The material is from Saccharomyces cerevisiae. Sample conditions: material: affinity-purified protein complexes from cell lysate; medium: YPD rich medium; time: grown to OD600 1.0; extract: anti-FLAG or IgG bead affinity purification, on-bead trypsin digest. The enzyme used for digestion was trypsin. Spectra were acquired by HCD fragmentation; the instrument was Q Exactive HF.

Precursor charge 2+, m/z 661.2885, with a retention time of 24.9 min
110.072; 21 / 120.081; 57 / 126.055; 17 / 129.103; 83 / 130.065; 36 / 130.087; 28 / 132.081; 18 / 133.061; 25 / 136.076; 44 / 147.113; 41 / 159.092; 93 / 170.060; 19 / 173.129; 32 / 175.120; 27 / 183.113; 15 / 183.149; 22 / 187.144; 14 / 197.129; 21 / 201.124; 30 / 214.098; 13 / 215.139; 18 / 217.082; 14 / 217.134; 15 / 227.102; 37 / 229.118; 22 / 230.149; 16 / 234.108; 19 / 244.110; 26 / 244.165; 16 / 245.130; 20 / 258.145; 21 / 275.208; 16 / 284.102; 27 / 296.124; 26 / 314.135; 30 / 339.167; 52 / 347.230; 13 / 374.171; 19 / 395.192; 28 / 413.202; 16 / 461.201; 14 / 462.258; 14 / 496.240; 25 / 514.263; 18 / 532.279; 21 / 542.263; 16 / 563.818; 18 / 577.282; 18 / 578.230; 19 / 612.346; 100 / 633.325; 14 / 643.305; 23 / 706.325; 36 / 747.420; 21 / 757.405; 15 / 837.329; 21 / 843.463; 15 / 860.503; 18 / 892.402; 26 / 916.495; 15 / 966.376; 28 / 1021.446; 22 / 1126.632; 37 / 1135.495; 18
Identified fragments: 147.113 y1 | 347.230 y3 | 462.258 y4 | 577.282 y5 | 706.325 y6 | 892.402 y7 | 1021.446 y8 | 1135.495 y9 | 129.103 y1-H2O | 130.087 y1-NH3 | 284.102 b2-NH3 | 159.092 imm. W
Assignment: WNEWEDDSIK - confident
PTMs: none; Calculated monoisotopic mass: 1320.5622 Da; Share of listed intensity explained: 25%; Bonds covered: 8 of 9; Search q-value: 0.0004; From protein: Nuclear cap-binding protein complex subunit 1 (STO1, P34160); Position in protein: 497-506; Species: Saccharomyces cerevisiae